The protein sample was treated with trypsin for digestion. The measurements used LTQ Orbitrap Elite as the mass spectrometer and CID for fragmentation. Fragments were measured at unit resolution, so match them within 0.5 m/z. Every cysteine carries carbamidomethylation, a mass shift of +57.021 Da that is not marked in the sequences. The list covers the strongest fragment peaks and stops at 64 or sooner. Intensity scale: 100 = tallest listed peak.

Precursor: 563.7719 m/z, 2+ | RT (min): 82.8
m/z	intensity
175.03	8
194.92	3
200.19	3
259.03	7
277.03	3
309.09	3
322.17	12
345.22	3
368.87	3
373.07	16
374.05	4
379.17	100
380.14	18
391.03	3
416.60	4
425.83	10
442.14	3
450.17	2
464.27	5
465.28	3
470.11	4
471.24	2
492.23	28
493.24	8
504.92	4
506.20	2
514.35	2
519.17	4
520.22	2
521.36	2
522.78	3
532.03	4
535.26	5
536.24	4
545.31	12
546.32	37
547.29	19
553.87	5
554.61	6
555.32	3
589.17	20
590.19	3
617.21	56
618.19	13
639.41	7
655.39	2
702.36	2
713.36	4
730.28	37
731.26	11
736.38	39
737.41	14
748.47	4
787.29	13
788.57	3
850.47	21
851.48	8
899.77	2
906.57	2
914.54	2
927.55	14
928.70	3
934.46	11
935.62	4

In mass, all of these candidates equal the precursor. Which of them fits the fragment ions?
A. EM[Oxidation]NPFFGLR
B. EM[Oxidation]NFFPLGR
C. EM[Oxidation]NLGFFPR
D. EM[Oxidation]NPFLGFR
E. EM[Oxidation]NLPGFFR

Candidate D: EM[Oxidation]NPFLGFR. Match counts for b and y ions: 10 for A, 10 for B, 7 for C, 12 for D and 8 for E.

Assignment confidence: 0.99
Fragment assignments: y1 175.03, b2-H2O 259.03, b2 277.03, y2 322.17, b3-H2O 373.07, y3 379.17, y3 isotope 380.14, b3 391.03, y7(2+) 425.83, b4-H2O 470.11, y4 492.23, y4 isotope 493.24, b5-H2O 617.21, y5 639.41, b6-H2O 730.28, y6 736.38, y6 isotope 737.41, b7-H2O 787.29, y7 850.47, y7 isotope 851.48, b8-H2O 934.46, b8-H2O isotope 935.62